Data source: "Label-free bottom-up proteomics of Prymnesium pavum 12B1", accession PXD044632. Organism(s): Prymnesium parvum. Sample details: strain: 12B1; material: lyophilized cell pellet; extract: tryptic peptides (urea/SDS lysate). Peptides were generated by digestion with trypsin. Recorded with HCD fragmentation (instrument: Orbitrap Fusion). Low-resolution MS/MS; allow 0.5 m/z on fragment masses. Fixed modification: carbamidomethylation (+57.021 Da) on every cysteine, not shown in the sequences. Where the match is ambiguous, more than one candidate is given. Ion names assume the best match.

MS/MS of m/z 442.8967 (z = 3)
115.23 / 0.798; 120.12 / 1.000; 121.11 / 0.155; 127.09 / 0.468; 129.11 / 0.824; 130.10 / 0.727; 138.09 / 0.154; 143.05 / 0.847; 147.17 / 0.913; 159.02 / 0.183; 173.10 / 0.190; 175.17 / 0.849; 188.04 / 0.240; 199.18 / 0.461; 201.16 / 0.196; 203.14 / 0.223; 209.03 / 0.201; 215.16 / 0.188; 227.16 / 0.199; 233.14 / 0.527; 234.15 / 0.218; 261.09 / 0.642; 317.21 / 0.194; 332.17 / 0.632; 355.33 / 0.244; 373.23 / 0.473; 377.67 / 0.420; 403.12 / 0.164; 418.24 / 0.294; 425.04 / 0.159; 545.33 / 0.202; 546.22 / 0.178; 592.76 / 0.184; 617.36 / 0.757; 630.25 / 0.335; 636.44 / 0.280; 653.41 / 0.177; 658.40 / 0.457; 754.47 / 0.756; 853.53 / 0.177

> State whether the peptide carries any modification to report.
The answer is no.

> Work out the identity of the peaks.
- a2, 115.23
- y1-H2O, 129.11
- b2, 143.05
- y1, 147.17
- y3^2, 159.02
- y3, 317.21
- y7^2, 377.67
- b4, 403.12
- y4, 418.24
- y11^2, 592.76
- y6, 617.36
- y7, 754.47
- y8, 853.53

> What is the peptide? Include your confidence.
AAMEAVHAQTGLK
Posterior probability: 0.99
Other candidates: n/a

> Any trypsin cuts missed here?
No missed cleavages.

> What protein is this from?
Anoctamin transmembrane domain-containing protein (AB1Y20_013285, A0AB34INU6), residues 52 to 64.